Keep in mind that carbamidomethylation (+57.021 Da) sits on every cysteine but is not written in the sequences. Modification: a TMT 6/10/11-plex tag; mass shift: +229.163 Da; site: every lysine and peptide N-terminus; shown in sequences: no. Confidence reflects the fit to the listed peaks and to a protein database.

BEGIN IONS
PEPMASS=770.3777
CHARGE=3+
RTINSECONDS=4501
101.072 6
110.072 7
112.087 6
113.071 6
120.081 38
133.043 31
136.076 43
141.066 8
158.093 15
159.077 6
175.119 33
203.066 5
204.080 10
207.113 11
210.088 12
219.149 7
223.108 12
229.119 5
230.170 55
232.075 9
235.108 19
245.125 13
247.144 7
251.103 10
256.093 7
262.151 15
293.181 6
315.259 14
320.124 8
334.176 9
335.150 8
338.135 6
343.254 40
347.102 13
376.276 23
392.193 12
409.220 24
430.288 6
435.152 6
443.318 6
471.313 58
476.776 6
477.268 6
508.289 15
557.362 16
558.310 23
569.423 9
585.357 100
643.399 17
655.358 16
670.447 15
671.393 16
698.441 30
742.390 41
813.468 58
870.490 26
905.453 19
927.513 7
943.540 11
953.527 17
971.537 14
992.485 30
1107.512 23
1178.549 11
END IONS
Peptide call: LQNLDGTCADSYSFVFSR (99%)
Modified residues: only the fixed ones; Error: +5.0 ppm; Share of listed intensity explained: 86%; Bond coverage: 17 of 17; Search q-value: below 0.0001; Source protein: Retinol-binding protein 4 (Rbp4, Q00724); Protein positions: 140-157; Protein's organism: Mus musculus; Measured neutral mass: 2308.111 Da; Order not shown by the fragments: none
Matched peaks: 175.119 = y1 | 262.151 = y2 | 409.220 = y3 | 508.289 = y4 | 655.358 = y5 | 742.390 = y6 | 905.453 = y7 | 992.485 = y8 | 1107.512 = y9 | 1178.549 = y10 | 343.254 = b1 | 471.313 = b2 | 585.357 = b3 | 698.441 = b4 | 813.468 = b5 | 870.490 = b6 | 971.537 = b7 | 158.093 = y1-NH3 | 245.125 = y2-NH3 | 392.193 = y3-NH3 | 953.527 = b7-H2O | 315.259 = a1 | 443.318 = a2 | 557.362 = a3 | 670.447 = a4 | 943.540 = a7 | 141.066 = GT-H2O internal | 159.077 = GT internal | 203.066 = DS internal | 204.080 = CA-CO internal | 207.113 = SF-CO internal | 219.149 = FV-CO internal | 223.108 = SY-CO internal | 229.119 = LD internal | 232.075 = CA internal | 235.108 = SF internal | 247.144 = FV internal | 251.103 = SY internal | 320.124 = SYS-H2O internal | 334.176 = SFV internal | 338.135 = SYS internal | 347.102 = CAD internal | 101.072 = imm. Q | 112.087 = imm. R-NH3 | 120.081 = imm. F | 133.043 = imm. C(cam) | 136.076 = imm. Y | 230.170 = cleaved tag

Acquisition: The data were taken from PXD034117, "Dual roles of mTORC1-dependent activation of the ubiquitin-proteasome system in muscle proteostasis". The sample derives from Mus musculus. The sample: material: skeletal muscle. The enzyme used for digestion was trypsin. Recorded on Q Exactive HF.